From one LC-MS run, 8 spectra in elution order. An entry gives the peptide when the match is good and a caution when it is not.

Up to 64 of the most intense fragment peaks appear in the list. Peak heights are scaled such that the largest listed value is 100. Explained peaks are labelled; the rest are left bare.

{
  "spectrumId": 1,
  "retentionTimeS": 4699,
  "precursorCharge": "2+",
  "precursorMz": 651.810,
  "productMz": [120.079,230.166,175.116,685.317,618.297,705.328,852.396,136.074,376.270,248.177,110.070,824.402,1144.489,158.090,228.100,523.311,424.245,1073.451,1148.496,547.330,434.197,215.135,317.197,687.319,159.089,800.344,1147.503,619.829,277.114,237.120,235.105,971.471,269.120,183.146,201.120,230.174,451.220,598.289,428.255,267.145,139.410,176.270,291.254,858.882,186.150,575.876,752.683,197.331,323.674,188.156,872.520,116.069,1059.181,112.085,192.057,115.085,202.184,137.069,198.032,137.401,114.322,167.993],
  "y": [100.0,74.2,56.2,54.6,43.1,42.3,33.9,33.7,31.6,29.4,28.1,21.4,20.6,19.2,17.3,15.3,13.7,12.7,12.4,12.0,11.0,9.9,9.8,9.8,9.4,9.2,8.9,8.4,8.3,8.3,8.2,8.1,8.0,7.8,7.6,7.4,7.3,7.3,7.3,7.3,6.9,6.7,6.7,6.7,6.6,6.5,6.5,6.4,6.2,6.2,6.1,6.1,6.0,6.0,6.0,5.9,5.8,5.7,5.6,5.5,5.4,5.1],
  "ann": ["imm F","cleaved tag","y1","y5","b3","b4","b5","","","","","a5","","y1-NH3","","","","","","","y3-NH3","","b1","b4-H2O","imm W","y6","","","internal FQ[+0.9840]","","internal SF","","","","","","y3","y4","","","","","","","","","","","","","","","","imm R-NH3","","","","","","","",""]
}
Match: [+229.1629]-SWDSFFQ[+0.9840]R (secure, 98%)
Theoretical neutral mass: 1301.6243 Da
Protein's organism: Mus musculus

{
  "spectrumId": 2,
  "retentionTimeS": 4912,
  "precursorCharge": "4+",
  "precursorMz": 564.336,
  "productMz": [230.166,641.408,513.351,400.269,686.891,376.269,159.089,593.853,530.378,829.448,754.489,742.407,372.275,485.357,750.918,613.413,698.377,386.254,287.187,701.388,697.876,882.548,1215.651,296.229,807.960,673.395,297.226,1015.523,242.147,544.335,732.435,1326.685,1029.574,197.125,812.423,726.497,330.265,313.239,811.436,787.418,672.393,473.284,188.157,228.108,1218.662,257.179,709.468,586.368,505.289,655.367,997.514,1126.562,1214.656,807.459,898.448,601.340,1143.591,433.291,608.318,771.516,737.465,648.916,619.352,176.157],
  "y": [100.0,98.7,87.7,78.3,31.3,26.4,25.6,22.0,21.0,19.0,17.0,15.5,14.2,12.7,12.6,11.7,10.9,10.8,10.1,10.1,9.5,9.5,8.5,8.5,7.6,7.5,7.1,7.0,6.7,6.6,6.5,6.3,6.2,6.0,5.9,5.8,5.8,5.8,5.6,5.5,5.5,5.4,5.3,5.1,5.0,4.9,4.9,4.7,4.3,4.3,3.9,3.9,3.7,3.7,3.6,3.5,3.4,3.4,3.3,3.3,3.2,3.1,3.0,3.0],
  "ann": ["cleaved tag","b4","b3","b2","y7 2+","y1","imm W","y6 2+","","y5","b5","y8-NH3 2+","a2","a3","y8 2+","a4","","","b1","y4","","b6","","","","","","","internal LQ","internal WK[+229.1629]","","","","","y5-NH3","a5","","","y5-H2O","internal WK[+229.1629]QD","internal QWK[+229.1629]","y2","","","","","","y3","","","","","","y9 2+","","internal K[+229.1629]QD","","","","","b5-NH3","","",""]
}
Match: [+229.1629]-GLLQLQWK[+229.1629]QDLD[-18.0106]K[+229.1629] (probable, 85%)
Theoretical neutral mass: 2253.3454 Da

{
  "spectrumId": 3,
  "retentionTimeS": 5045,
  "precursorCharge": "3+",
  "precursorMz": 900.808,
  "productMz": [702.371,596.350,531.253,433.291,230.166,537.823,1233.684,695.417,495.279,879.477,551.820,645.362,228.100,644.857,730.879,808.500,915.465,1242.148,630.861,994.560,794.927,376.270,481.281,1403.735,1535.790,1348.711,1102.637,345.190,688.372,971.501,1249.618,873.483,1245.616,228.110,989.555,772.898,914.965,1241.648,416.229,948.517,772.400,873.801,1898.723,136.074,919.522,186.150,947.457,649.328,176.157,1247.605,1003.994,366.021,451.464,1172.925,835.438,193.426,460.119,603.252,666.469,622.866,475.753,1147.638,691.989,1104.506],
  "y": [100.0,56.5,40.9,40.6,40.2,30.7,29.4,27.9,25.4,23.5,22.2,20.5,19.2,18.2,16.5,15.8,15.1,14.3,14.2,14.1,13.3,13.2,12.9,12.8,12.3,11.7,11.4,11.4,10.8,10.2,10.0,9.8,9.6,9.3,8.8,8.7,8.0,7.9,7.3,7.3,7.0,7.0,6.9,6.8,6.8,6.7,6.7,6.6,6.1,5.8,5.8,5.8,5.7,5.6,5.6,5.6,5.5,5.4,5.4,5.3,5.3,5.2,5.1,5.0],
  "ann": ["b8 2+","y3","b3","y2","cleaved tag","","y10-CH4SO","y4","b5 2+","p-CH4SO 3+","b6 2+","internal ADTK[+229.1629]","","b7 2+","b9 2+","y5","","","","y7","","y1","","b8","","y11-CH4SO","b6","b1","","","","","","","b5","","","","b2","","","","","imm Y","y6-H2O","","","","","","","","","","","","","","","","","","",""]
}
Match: [+229.1629]-DADTK[+229.1629]IWN[+0.9840]GM[+15.9949]VGELVYGK[+229.1629] (probable, 90%)
Theoretical neutral mass: 2699.4449 Da

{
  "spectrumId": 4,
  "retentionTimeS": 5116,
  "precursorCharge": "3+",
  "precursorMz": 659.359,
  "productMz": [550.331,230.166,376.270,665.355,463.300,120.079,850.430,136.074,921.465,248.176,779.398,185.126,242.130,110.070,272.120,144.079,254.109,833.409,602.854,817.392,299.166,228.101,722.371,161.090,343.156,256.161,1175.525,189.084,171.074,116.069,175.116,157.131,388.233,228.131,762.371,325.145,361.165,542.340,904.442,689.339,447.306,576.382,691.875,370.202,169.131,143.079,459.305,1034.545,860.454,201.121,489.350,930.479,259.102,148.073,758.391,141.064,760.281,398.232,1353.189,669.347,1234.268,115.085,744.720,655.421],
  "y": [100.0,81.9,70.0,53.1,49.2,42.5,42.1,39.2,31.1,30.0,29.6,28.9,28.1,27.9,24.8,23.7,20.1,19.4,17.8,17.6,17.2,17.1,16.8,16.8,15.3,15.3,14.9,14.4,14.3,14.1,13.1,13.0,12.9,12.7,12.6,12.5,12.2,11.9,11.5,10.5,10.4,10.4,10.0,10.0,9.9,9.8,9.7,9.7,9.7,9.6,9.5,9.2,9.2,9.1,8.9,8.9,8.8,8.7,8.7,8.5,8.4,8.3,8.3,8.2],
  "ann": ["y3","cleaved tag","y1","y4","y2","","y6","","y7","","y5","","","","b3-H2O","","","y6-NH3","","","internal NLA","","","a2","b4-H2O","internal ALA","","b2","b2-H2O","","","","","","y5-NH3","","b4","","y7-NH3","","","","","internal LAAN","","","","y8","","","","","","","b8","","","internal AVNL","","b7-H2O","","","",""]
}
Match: STTAVNLALALAANDSSK[+229.1629] (secure, 99%)
Theoretical neutral mass: 1975.0789 Da
Protein's organism: Mus musculus

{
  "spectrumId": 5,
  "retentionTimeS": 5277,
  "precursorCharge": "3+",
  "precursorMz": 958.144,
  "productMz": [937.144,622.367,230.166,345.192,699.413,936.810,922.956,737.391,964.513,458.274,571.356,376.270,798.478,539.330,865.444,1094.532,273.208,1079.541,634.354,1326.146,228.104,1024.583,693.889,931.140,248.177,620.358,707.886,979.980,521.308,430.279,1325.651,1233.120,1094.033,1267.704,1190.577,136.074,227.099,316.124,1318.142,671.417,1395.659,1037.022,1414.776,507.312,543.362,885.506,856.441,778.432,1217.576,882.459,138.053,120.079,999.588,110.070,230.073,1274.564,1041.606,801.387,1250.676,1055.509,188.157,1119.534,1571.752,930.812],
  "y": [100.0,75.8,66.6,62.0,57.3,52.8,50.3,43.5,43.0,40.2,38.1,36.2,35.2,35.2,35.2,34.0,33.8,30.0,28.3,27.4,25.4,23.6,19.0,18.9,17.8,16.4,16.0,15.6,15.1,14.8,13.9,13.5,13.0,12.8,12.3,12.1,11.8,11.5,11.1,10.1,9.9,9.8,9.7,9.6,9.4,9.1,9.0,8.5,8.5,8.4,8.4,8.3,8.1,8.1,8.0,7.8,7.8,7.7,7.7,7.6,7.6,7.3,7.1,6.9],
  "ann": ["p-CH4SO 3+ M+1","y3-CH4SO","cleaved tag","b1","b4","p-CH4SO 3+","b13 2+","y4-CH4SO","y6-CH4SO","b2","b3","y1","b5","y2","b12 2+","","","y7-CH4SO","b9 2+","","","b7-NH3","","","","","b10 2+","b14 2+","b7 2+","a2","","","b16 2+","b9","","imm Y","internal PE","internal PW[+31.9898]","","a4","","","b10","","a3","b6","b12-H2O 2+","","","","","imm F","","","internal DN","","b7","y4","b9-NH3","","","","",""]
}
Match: [+229.1629]-DLLQVSRPEFPW[+31.9898]DNIDM[+15.9949]YK[+229.1629] (probable, 90%)
Theoretical neutral mass: 2871.4519 Da
Protein's organism: Mus musculus

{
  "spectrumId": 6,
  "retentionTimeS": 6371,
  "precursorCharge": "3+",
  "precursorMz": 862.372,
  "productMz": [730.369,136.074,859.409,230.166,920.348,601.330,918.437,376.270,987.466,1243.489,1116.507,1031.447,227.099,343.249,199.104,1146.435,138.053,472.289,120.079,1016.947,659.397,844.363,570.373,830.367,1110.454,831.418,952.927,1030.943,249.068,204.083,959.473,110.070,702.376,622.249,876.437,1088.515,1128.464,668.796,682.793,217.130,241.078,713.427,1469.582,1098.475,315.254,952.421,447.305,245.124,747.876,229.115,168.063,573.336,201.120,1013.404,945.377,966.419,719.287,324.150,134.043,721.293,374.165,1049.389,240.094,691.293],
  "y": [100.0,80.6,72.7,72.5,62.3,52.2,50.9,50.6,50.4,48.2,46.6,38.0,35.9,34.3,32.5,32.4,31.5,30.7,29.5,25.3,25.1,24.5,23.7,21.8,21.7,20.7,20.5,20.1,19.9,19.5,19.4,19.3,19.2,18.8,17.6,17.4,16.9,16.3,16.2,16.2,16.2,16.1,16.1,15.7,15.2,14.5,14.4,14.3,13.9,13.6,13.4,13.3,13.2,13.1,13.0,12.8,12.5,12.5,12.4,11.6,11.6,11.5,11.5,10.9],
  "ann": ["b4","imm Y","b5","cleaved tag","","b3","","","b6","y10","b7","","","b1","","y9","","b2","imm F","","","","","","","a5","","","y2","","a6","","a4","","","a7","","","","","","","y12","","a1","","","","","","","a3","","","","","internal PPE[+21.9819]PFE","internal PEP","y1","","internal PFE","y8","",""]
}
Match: [+229.1629]-IEEEEQEPEPPEPFEYIDD, carrying a sodium ion in place of a proton (+21.982 Da) at an undetermined site (probable, 90%)

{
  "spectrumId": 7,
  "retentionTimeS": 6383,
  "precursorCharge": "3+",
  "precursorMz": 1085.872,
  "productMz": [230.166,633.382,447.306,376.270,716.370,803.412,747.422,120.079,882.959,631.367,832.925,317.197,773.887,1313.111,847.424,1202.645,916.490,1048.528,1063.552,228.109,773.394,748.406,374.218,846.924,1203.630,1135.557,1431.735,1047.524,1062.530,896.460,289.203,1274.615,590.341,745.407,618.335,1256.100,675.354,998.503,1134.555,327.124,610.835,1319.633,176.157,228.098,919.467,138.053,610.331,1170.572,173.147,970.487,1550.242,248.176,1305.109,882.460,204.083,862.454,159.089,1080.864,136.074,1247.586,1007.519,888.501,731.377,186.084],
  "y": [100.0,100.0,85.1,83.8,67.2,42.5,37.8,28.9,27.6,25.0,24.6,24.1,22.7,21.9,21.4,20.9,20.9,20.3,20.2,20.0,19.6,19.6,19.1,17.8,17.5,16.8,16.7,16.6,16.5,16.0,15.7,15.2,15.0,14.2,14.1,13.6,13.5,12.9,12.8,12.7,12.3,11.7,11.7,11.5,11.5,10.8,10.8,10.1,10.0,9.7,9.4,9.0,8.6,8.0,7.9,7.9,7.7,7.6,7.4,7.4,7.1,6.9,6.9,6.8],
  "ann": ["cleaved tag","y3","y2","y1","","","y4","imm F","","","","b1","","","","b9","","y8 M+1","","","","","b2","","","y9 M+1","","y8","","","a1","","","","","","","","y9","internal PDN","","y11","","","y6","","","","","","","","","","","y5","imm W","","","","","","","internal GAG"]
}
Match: [+229.1629]-SGAFGHLFRPDNFIFGQSGAGN[+0.9840]NWAK[+229.1629] picked at isotope +1 (uncertain, 45%) / [+229.1629]-SGAFGHLFRPDN[+0.9840]FIFGQSGAGNN[+0.9840]WAK[+229.1629] (outside chance, 25%) / [+229.1629]-SGAFGHLFRPDN[+0.9840]FIFGQSGAGN[+0.9840]NWAK[+229.1629] (outside chance, 10%)

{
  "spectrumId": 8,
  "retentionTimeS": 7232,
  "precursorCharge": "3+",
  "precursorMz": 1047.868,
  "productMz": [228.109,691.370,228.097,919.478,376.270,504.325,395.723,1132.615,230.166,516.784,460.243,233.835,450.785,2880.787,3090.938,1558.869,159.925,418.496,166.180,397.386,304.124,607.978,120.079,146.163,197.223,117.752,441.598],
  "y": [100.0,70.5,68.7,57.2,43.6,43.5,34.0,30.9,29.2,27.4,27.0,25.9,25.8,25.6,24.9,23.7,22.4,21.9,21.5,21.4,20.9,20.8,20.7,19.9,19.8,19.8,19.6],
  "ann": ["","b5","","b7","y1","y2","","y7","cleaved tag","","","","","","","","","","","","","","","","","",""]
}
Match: [+229.1629]-SSTSVVELVM[+15.9949]LLC[+57.0215]SQEWQNSIQK[+229.1629] picked at isotope +1 (uncertain, 60%)

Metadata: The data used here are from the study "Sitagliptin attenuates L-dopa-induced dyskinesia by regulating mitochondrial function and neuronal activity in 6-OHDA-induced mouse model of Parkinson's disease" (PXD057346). Source organism: Mus musculus. Striatal proteins digested on S-Trap with trypsin/LysC, TMT 11-plex labelled, pooled, high-pH reversed-phase fractionated into 24 fractions; nanoLC on C18 with Orbitrap Exploris 240 plus FAIMS Pro (CV -45/-60), HCD MS/MS. The sample: run type: fraction series; material: striatum; mixed conditions: vehicle + L-dopa and sitagliptin + L-dopa; fraction: fraction 03. Peptides were produced with trypsin as the protease. Which instrument and fragmentation? Orbitrap Exploris 240 and HCD.